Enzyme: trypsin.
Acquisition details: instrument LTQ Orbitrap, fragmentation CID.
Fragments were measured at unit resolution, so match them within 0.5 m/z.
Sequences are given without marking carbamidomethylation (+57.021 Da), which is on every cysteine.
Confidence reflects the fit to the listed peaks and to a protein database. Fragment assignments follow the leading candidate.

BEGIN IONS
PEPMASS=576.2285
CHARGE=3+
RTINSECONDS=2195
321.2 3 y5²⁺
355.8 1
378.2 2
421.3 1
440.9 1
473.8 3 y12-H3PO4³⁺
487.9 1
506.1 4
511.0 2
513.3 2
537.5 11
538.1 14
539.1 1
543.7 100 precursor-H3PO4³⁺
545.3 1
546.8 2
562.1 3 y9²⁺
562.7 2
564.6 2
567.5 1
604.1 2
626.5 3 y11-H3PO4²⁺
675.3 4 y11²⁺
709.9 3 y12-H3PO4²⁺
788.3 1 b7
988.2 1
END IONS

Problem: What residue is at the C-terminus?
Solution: R (arginine).

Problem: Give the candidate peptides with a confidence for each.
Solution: LPS[+79.9663]PEPSMS[+79.9663]PTMHR - fairly high